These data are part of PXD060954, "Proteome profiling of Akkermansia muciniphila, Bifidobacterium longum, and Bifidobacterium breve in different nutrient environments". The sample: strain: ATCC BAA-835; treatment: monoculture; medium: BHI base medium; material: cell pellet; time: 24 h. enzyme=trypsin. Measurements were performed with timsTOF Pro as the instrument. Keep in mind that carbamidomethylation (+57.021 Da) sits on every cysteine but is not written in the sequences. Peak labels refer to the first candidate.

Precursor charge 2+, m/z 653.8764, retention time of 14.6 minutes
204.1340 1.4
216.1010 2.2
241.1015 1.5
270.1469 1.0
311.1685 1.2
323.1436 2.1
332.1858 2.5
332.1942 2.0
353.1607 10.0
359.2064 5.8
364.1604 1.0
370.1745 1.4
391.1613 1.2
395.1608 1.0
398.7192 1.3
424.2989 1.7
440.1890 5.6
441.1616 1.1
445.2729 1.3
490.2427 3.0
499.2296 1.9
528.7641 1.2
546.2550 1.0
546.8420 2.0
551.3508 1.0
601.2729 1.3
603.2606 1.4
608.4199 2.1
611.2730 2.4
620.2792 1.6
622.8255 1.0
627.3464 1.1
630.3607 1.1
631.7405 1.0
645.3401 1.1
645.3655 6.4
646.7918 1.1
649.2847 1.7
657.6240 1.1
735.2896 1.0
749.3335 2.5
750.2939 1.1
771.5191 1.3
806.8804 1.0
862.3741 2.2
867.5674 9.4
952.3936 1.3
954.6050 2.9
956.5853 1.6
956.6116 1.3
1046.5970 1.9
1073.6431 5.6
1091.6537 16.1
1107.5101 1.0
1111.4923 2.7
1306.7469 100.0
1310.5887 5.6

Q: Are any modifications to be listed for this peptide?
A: No, none.

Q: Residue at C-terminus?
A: Lysine, written K.

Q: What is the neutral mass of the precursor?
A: Computed: 1305.738 Da. Method: (m/z − 1.00728) × 2.

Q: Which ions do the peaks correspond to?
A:
204.13: y2
332.19: y4
445.27: y5
867.57: y9
954.61: y10
1091.65: y11
216.10: b2
353.16: b3
440.19: b4
1046.60: b10
1073.64: y11-H2O
645.37: parent-NH3 2+
1306.75: parent

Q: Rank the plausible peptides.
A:
1) SQHSPVILIAGGK (prob. 99%)

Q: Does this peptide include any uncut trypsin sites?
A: There are none.